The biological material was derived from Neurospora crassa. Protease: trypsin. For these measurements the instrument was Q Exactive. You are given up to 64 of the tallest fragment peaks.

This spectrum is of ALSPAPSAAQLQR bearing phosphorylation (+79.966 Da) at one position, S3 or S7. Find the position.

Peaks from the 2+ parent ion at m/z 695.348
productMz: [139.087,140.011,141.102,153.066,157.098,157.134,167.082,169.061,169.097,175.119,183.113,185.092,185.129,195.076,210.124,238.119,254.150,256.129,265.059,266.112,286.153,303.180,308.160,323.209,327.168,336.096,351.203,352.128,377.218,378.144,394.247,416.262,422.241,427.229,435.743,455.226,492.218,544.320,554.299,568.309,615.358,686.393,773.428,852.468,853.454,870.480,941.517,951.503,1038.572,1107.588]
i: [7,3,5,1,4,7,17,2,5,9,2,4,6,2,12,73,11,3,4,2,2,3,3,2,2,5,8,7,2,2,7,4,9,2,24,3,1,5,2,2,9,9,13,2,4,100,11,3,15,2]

The modification sits at S3, so the peptide is ALS[+79.9663]PAPSAAQLQR. What is seen for y8^2 at 435.743, y8 at 870.480 and y10 at 1038.572 fits S3 and does not fit S7.

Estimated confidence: very strong, 99%
Marked peaks:
m/z 141.10: internal PA-CO
m/z 157.10: internal PS-CO
m/z 157.13: a2
m/z 167.08: internal PS-H2O
m/z 169.10: internal PA
m/z 175.12: y1
m/z 185.09: internal PS
m/z 185.13: b2
m/z 238.12: internal APS-H2O
m/z 254.15: b3-H3PO4
m/z 256.13: internal APS
m/z 265.06: internal S[+79.9663]P
m/z 286.15: y2-NH3
m/z 303.18: y2
m/z 327.17: internal APSA
m/z 336.10: internal S[+79.9663]PA
m/z 351.20: b4-H3PO4
m/z 352.13: b3
m/z 378.14: internal LS[+79.9663]P
m/z 416.26: y3
m/z 422.24: b5-H3PO4
m/z 427.23: y8-NH3^2
m/z 435.74: y8^2
m/z 455.23: internal PSAAQ
m/z 544.32: y4
m/z 554.30: y11-H3PO4^2
m/z 568.31: internal PSAAQL
m/z 615.36: y5
m/z 686.39: y6
m/z 773.43: y7
m/z 852.47: y8-H2O
m/z 853.45: y8-NH3
m/z 870.48: y8
m/z 941.52: y9
m/z 1038.57: y10
m/z 1107.59: y11-H3PO4